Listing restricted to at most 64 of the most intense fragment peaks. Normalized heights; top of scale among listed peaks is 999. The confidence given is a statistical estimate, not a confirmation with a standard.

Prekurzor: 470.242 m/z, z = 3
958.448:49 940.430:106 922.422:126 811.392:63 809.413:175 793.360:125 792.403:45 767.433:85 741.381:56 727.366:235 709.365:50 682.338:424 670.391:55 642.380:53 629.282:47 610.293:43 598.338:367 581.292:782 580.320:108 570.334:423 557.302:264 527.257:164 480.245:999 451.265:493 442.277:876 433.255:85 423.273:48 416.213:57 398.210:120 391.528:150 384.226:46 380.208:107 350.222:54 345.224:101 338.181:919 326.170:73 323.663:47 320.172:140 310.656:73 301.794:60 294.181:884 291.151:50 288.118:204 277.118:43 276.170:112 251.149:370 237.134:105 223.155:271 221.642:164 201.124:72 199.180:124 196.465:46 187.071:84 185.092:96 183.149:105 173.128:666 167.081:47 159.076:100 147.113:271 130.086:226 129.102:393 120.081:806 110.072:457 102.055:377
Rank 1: TVHIFETTGEFK (0.99)
Bond coverage: 9 of 11 | Organism: Sordaria macrospora | Cleavage: one end was not made by the enzyme | Order taken from the database: T1-V2, G9-E10
Marked peaks: 480.25 (y4); 338.18 (b3); 294.18 (y2); 120.08 (Imm-F); 581.29 (y5); 173.13 (a2); 451.27 (b4); 110.07 (Imm-H); 682.34 (y6); 129.10 (y1-18); 102.06 (Imm-E); 251.15 (int. HI); 598.34 (b5); 147.11 (y1); 223.16 (int. HI-28); 727.37 (b6); 130.09 (y1-17); 288.12 (int. TGE); 527.26 (y9-18^2); 320.17 (b3-18); 793.36 (y7-18); 276.17 (y2-18); 580.32 (b5-18); 940.43 (y8-18); 237.13 (int. VH); 159.08 (int. TG); 433.26 (b4-18); 187.07 (int. GE); 201.12 (b2); 811.39 (y7); 291.15 (y5^2); 709.37 (b6-18); 958.45 (y8); 423.27 (a4); 277.12 (int. FE)

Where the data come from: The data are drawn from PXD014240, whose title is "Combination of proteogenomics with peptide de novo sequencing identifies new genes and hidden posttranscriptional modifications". Organism(s): Sordaria macrospora. Sample conditions: strain: R19027 (wild type); genotype: wild type; genome: PRJNA391581; material: mycelium; time: 7 days; medium: BMM liquid medium; method: trypsin digestion, pH 8. The peptides come from proteins digested with trypsin.